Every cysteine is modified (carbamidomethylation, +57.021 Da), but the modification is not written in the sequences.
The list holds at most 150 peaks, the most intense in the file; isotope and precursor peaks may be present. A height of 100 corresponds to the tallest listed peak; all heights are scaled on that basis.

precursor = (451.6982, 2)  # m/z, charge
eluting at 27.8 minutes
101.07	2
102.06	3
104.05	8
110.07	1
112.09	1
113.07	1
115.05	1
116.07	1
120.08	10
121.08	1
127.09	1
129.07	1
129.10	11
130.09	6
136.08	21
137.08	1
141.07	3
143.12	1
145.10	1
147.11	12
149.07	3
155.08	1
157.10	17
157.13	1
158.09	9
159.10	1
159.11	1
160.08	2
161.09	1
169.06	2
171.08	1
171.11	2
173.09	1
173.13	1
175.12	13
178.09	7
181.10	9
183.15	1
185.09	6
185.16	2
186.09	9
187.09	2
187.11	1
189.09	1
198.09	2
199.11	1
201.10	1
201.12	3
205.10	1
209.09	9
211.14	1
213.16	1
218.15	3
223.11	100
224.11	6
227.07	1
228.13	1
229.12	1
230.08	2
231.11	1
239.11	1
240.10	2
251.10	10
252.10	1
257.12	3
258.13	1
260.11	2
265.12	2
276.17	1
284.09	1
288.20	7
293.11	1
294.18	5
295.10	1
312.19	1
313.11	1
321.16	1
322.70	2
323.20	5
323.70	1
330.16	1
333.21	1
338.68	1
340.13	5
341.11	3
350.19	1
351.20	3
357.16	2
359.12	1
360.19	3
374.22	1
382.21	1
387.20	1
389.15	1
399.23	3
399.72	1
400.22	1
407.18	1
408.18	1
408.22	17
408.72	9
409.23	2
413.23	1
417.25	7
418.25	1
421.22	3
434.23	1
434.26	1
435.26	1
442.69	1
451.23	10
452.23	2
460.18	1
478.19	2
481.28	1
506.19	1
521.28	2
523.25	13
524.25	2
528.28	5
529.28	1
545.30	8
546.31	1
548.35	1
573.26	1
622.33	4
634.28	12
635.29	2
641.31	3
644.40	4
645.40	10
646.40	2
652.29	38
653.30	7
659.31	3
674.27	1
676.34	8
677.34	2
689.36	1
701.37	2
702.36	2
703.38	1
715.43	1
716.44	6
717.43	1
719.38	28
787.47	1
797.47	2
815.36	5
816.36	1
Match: SYEDGGFK
Reliability: 99%
Other contenders: none
Elemental formula: C40H55N9O15; Calculated monoisotopic mass: 901.3818 Da; Precursor mass error: +0.1 ppm; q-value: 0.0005; Stretches of unproven order: none
Assigned peaks: 102.06 [immonium E], 115.05 [internal GG], 120.08 [immonium F], 121.08 [immonium F iso1], 129.10 [y1-H2O], 130.09 [y1-NH3], 136.08 [immonium Y], 137.08 [immonium Y iso1], 147.11 [y1], 205.10 [internal GF], 223.11 [a2], 224.11 [a2 iso1], 230.08 [internal DGG], 251.10 [b2], 252.10 [b2 iso1], 265.12 [internal YE-CO], 276.17 [y2-H2O], 293.11 [internal YE], 294.18 [y2], 351.20 [y3], 359.12 [internal EDGG], 408.18 [y7^2], 408.22 [y4], 409.23 [y4 iso1], 442.69 [precursor-H2O^2], 523.25 [y5], 524.25 [y5 iso1], 634.28 [y6-H2O], 635.29 [y6-H2O iso1], 652.29 [y6], 653.30 [y6 iso1], 815.36 [y7], 816.36 [y7 iso1]
Likely interfering peptide: NAAPLTSVK (2+), giving 186.09 [b2], 257.12 [b3], 333.21 [y3], 644.40 [y6], 715.43 [y7]

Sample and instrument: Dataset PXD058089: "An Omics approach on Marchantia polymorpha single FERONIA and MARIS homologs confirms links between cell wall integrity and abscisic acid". The sample is from Marchantia polymorpha. Experimental condition: run type: fraction series; material: thallus with rhizoids; pooled conditions: Tak-1, Tak-2, Mpfer-1, Mpmri-1; extract: strong cation exchange fractionation; fraction: SCX fraction 5. The proteins were cleaved with trypsin. Instrument: Q Exactive Plus; fragmentation: HCD.